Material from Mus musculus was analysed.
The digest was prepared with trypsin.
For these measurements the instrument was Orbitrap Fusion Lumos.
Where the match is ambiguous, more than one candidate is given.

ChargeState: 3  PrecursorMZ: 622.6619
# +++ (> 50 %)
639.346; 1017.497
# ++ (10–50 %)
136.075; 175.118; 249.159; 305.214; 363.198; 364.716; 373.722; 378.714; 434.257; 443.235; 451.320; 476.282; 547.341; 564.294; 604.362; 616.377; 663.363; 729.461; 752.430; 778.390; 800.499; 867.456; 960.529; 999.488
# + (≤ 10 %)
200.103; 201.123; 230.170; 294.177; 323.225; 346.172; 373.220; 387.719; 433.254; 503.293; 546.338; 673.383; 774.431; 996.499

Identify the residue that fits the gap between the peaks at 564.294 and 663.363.
The gap comes to 99.069. The residue that fits is valine (V), residue mass 99.068.

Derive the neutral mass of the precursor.
With 1.00728 as the proton mass, (m/z − 1.00728) × 3 = 1864.964 Da.

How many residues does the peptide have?
A total of 14 residues.

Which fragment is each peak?
y1 at 175.118, intact tag at 305.214, y4 at 503.293, b3 at 564.294, y5 at 616.377, b4 at 663.363, y6 at 729.461, b5 at 778.390, y7 at 800.499, y8 at 960.529

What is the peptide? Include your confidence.
(tmtpro)-GDSVDQC(cam)ALIQSIR
Confidence: 99%
Next best: none close

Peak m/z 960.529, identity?
At m/z 960.529 the ion is y8, which denotes the last 8 residues (CALIQSIR), charge 1+.

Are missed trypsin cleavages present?
Zero missed sites.

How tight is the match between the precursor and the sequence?
From the calculated m/z, 622.6619, an error of +0.1 ppm follows.

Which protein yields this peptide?
Collagen alpha-3(VI) chain (Col6a3, E9PWQ3), residues 2368 to 2381.